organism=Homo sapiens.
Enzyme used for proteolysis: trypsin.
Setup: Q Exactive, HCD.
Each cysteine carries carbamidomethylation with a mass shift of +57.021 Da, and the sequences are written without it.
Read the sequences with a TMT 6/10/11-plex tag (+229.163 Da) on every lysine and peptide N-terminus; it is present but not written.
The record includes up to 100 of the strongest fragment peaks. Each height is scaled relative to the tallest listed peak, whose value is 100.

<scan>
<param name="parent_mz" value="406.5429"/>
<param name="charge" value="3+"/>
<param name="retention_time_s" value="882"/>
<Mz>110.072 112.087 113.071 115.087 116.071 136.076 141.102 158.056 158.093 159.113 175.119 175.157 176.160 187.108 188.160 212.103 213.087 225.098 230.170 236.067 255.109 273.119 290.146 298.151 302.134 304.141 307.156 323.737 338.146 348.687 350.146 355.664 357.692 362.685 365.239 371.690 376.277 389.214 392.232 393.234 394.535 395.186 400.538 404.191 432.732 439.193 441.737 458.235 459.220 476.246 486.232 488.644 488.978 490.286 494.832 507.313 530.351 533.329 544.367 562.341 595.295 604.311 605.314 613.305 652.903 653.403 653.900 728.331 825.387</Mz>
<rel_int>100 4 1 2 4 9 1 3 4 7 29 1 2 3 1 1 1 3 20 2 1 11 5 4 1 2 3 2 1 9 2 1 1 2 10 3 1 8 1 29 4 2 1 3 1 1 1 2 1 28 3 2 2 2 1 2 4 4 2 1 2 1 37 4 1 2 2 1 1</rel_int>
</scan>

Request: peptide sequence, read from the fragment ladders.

Converting the precursor at m/z 406.5429 (3+) to neutral mass gives 1216.607 Da.

The y series is read from the C-terminus and starts from water plus a proton (19.018):
y1 175.119: +156.101 = R
y2 290.146: +115.027 = D
y3 389.214: +99.068 = V
y4 476.246: +87.032 = S
y5 613.305: +137.059 = H
y6 728.331: +115.026 = D
y7 825.387: +97.056 = P
Last y ion to MH+: 392.23 = Y with the terminal +229.16

The b-ion series, read from the N-terminus, with a start of 1.007 (one proton):
b1 393.234: +392.227 = Y with the terminal +229.16
b2 490.286: +97.052 = P
b3 605.314: +115.028 = D

YPDHSVDR is the matched peptide, and its calculated mass is 1216.604 Da.

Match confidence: 99%
Peak labels: 175.119 [y1+ +R] | 290.146 [y2+ +D] | 389.214 [y3+ +V] | 476.246 [y4+ +S] | 613.305 [y5+ +H] | 307.156 [y5++] | 728.331 [y6+ +D] | 825.387 [y7+ +P] | 393.234 [b1+ +Y] | 490.286 [b2+ +P] | 605.314 [b3+ +D] | 371.690 [b4++ +H] | 158.093 [y1-NH3+] | 273.119 [y2-NH3+] | 458.235 [y4-H2O+] | 459.220 [y4-NH3+] | 595.295 [y5-H2O+] | 298.151 [y5-H2O++] | 355.664 [y6-H2O++] | 404.191 [y7-H2O++] | 362.685 [b4-H2O++] | 365.239 [a1+] | 400.538 [p-H2O+++] | 159.113 [internal SV-CO] | 187.108 [internal SV] | 213.087 [internal PD] | 225.098 [internal HS] | 302.134 [internal SVD] | 350.146 [internal PDH] | 439.193 [internal DHSV] | 110.072 [imm(H)] | 112.087 [imm(R-NH3)] | 136.076 [imm(Y)] | 230.170 [cleaved tag]